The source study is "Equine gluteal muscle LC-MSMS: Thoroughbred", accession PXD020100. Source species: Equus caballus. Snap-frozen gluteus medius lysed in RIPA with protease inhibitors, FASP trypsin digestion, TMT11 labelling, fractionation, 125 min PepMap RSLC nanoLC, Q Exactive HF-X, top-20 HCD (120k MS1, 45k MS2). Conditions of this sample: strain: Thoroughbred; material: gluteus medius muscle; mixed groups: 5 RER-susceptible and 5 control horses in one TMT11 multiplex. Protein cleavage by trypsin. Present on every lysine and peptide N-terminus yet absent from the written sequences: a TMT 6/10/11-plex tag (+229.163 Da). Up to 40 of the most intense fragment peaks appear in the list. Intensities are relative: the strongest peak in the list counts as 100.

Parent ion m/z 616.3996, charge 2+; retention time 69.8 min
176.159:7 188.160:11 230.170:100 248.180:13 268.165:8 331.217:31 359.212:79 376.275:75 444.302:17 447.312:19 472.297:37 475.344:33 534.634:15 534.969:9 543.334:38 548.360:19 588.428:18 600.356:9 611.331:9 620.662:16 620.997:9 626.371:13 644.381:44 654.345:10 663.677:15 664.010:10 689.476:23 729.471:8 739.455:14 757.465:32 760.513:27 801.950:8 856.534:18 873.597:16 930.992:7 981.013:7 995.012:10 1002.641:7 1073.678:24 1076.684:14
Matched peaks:
tag ion: 230.170
a1: 331.217
b1: 359.212
y1: 376.275
a2: 444.302
b2: 472.297
y2: 475.344
b3: 543.334
y3: 588.428
b4-H2O: 626.371
b4: 644.381
y4: 689.476
a5: 729.471
b5-H2O: 739.455
b5: 757.465
y5: 760.513
b6: 856.534
y6: 873.597
Best candidate: EIATLVK (secure)
Elemental formula: C51[13C]8H104N10[15N]2O15
Bond coverage: 6 of 6
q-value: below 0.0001
Protein match: Aspartate aminotransferase, mitochondrial (GOT2, P08907)
Species: Equus caballus
Order not fixed by the main ion series: none